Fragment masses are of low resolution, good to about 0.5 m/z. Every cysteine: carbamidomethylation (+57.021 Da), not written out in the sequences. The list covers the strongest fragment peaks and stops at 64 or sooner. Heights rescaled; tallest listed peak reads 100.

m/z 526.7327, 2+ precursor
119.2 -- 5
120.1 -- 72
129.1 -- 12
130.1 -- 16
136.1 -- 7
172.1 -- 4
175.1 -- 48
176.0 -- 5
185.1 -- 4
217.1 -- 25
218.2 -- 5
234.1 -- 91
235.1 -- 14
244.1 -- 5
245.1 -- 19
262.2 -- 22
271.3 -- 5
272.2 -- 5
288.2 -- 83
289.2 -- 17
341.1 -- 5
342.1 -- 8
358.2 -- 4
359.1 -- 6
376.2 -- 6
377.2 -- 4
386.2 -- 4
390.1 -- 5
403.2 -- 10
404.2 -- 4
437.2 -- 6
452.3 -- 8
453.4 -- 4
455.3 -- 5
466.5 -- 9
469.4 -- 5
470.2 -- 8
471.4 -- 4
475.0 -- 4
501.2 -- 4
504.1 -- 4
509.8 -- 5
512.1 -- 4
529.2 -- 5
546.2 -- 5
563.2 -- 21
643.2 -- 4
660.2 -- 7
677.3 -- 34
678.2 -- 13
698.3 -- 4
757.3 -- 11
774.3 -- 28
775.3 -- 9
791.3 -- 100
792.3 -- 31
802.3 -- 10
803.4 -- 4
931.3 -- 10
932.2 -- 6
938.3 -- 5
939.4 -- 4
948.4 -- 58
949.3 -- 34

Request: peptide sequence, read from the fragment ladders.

With a charge of 2+, the precursor at m/z 526.7327 amounts to 1051.451 Da as a neutral molecule.

y ladder, read from the C-terminal end, beginning with water plus a proton (19.018):
y1 175.1: +156.1 = R
y2 288.2: +113.1 = L/I
y3 403.2: +115.0 = D
y4 563.2: +160.0 = C(+57.02)
y5 677.3: +114.1 = N
y6 791.3: +114.0 = N
y7 938.3: +147.0 = F
Gap from the last y ion to MH+: 114.2 = N

b series, N-terminal end first, starting from the mass of a proton (1.007):
b2 262.2: +261.2 = maybe C(+57.02) + T, or F + N, or M(+15.99) + N; order not shown
b3 376.2: +114.0 = N

With a calculated mass of 1051.451 Da, NFNNCDIR is the matched peptide. Note that the steps do not separate L from I.

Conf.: high
Annotated peaks: 791.3 [y6]; 234.1 [a2]; 288.2 [y2]; 120.1 [immonium F]; 175.1 [y1]; 677.3 [y5]; 792.3 [y6 13C]; 774.3 [y6-17]; 262.2 [b2]; 563.2 [y4]; 245.1 [b2-17]; 678.2 [y5 13C]; 403.2 [y3]; 775.3 [y6-17 13C]; 660.2 [y5-17]; 359.1 [b3-17]; 376.2 [b3]; 244.1 [b2-18]; 546.2 [y4-17]; 271.3 [y2-17]; 938.3 [y7]; 358.2 [b3-18]; 386.2 [y3-17]